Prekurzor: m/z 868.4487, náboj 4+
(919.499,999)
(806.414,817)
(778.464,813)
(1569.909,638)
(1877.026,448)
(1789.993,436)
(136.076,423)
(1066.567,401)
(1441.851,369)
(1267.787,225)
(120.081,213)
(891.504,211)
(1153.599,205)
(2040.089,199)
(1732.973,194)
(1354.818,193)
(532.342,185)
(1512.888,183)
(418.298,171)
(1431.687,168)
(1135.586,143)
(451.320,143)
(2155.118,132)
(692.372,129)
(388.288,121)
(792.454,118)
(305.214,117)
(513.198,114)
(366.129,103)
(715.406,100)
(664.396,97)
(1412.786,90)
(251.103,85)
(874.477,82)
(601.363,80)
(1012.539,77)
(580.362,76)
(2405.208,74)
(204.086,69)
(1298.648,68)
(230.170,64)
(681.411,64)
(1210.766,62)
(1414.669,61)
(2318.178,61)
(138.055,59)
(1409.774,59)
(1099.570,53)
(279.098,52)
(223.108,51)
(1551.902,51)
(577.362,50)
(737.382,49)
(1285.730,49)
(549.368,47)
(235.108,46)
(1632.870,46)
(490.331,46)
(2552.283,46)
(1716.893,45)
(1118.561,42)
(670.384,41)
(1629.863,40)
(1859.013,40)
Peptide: [+304.2071]-INC[+57.0215]NIFSYDYSGYGASSGK[+304.2071]PTEK[+304.2071] - 99%
Formula: C136[13C]21H239N31[15N]6O48S
Matched intensity: 88%
Bond coverage: 22 of 22
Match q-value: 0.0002
Taxon: Rattus norvegicus
Neutral mass: 3469.766 Da
Order taken from the database: none
Annotated peaks: imm(F) at 120.081 | imm(Y) at 136.076 | internal-SY-CO at 223.108 | internal-FS at 235.108 | internal-SY at 251.103 | internal-YD at 279.098 | tag ion at 305.214 | internal-SYD at 366.129 | b1 at 418.298 | y1 at 451.320 | internal-GK[+304.2071] at 490.331 | internal-FSYD at 513.198 | b2 at 532.342 | internal-SGK[+304.2071] at 577.362 | y2 at 580.362 | internal-SSGK[+304.2071] at 664.396 | y3 at 681.411 | b3 at 692.372 | y4 at 778.464 | b4 at 806.414 | a5 at 891.504 | b5 at 919.499 | b6 at 1066.567 | b7-H2O at 1135.586 | b7 at 1153.599 | y5 at 1210.766 | y6 at 1267.787 | b8-H2O at 1298.648 | y7 at 1354.818 | b9-NH3 at 1414.669 | b9 at 1431.687 | y8 at 1441.851 | y9 at 1512.888 | y10-H2O at 1551.902 | y10 at 1569.909 | y11 at 1732.973 | y12 at 1789.993 | y13-H2O at 1859.013 | y13 at 1877.026 | y14 at 2040.089 | y15 at 2155.118 | y16 at 2318.178 | y17 at 2405.208 | y18 at 2552.283

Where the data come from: Origin (species): Rattus norvegicus. Conditions of this sample: material: hippocampus; time: young adult (8 weeks old at start); tmt mix: ethanol gavage and water gavage rats; fraction: 12. Proteins were proteolysed with trypsin. Acquisition instrument: Q Exactive HF.